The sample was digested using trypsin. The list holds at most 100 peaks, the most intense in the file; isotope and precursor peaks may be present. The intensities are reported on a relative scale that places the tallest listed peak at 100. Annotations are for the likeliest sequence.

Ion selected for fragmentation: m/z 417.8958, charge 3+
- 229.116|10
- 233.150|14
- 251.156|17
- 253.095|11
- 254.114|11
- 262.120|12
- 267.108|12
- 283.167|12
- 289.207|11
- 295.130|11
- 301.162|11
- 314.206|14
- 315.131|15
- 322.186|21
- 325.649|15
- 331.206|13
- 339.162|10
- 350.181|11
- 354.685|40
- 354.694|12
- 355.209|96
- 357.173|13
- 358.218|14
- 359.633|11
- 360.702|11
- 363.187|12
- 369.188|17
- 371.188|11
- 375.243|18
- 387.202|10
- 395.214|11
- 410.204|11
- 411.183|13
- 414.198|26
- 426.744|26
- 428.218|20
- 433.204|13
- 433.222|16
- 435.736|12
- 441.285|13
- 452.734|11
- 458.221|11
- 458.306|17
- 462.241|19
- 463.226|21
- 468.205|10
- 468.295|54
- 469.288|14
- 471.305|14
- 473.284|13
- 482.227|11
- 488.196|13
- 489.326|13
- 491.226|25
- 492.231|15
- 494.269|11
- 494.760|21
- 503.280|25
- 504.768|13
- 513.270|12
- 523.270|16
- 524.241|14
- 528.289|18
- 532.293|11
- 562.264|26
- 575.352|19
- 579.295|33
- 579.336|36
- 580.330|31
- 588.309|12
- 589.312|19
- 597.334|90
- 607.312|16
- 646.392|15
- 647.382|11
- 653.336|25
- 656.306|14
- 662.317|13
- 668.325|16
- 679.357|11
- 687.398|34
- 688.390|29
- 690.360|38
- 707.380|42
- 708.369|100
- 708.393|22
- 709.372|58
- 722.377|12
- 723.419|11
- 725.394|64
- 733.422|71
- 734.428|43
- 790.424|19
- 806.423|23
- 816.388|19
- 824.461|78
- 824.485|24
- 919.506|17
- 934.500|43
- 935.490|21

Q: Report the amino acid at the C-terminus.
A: The residue is lysine (K).

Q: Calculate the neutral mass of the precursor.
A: Using (m/z − 1.00728) × 3, the mass is 1250.666 Da.

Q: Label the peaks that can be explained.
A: 229.116 b2, 315.131 internal-DAQ, 322.186 internal-LHA, 354.685 y6-17^2, 355.209 y3, 410.204 b4-18, 411.183 b4-17, 414.198 internal-DAQV, 428.218 b4, 468.295 y4, 503.280 y9-18^2, 579.336 y5-18, 597.334 y5, 707.380 y6-18, 708.369 y6-17, 709.372 y6-17 isotope, 725.394 y6, 824.461 y7, 934.500 y8-18, 935.490 y8-17

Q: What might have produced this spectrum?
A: LDAQVQELHAK
How sure: very strong, 99%

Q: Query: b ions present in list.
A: b2 and b4.

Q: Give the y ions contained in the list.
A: y3, y4, y5, y6 and y7.

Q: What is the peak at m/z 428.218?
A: It is b4 at m/z 428.218: the first 4 residues (LDAQ), charge 1+.